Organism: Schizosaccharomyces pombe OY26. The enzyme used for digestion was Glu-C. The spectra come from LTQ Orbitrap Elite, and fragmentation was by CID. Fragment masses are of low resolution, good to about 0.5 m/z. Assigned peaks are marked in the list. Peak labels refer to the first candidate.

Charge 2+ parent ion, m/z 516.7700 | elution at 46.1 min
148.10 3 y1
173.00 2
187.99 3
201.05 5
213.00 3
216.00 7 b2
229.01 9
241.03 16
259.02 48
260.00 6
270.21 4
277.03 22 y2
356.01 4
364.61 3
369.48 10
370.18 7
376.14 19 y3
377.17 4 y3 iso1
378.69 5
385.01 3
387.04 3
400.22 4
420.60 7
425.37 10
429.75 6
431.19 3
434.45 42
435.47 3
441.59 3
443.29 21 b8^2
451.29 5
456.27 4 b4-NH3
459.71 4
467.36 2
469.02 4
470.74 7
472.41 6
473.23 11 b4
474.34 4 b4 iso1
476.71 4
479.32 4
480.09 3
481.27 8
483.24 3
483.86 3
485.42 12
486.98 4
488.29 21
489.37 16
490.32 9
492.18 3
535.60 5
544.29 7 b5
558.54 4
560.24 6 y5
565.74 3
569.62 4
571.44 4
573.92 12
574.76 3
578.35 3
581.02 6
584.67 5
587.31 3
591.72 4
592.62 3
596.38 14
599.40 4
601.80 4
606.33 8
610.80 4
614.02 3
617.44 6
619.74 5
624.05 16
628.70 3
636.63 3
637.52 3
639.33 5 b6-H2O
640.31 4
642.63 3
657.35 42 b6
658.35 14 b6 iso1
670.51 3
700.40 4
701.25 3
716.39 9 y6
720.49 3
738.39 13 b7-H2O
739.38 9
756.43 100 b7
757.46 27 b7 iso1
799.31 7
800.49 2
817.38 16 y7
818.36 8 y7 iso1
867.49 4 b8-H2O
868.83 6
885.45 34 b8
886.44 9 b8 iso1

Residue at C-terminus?
E (glutamate).

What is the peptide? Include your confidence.
NTTRALVEE (secure, 99%)

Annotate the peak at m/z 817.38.
The ion y7 accounts for m/z 817.38: the last 7 residues (TRALVEE), charge 1+.

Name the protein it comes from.
Methionine aminopeptidase 2 (fma2, O60085), residues 150 to 158.

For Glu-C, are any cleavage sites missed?
1 altogether: after E8.

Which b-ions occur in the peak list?
b2, b4, b5, b6, b7 and b8.